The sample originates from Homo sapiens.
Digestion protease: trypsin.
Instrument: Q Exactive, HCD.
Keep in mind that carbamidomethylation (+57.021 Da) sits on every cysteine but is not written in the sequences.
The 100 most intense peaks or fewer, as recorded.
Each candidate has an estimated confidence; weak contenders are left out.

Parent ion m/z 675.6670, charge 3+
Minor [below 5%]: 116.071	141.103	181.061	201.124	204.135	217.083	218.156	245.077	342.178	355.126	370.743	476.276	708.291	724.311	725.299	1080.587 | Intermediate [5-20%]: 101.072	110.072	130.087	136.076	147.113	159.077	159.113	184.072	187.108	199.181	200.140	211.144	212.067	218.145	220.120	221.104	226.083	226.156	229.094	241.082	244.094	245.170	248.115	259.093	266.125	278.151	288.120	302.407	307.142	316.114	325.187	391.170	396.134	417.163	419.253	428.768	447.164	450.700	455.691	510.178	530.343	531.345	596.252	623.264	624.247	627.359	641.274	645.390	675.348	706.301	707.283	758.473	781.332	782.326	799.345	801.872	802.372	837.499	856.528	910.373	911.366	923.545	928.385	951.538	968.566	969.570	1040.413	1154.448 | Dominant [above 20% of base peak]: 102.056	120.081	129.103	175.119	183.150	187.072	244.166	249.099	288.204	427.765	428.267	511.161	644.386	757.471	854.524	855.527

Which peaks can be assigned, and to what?
854.524 [y6+]; 644.386 [y4+]; 427.765 [y6++]; 855.527 [y6+ iso1]; 102.056 [imm. E]; 175.119 [y1+]; 183.150 [int. PL-CO]; 757.471 [y5+]; 428.267 [y6++ iso1]; 288.204 [y2+]; 187.072 [int. GE]; 511.161 [b4-NH3+]; 249.099 [b2-NH3+]; 530.343 [y3+]; 645.390 [y4+ iso1]; 624.247 [b5-NH3+]; 968.566 [y7+]; 211.144 [int. PL]; 226.083 [int. EN-H2O]; 159.077 [int. TG]; 110.072 [imm. H]; 248.115 [b2-H2O+]; 510.178 [b4-H2O+]; 758.473 [y5+ iso1]; 641.274 [b5+]; 623.264 [b5-H2O+]; 244.094 [int. EN]; 1154.448 [b10-NH3+]; 911.366 [b8-NH3+]; 325.187 [int. NPL]; 951.538 [y7-NH3+]; 928.385 [b8+]; 316.114 [int. GEE]; 837.499 [y6-NH3+]; 428.768 [y6++ iso2]; 969.570 [y7+ iso1]; 856.528 [y6+ iso2]; 259.093 [int. EE]; 101.072 [a1+]; 241.082 [int. EE-H2O]; 396.134 [b3-NH3+]; 455.691 [b8-H2O++]; 627.359 [y4-NH3+]; 910.373 [b8-H2O+]; 419.253 [y6-NH3++]; 288.120 [int. TGE]; 266.125 [b2+]; 799.345 [b7+]; 417.163 [int. TGEE]; 781.332 [b7-H2O+]; 391.170 [b7-H2O++]; 531.345 [y3+ iso1]; 476.276 [y7-NH3++]; 1080.587 [y8-NH3+]; 724.311 [b6-H2O+]; 725.299 [b6-NH3+]

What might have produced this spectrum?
{"QHM[Oxidation]DITGEENPLNK[GG]LR": "firm"}

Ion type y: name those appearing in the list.
y1, y2, y3, y4, y5, y6 and y7.

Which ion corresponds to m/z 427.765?
The ion at m/z 427.765 is y6++, corresponding to the last 6 residues (PLNKLR), charge 2+.

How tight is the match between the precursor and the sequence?
The expected m/z is 675.6655, making the error +2.3 ppm.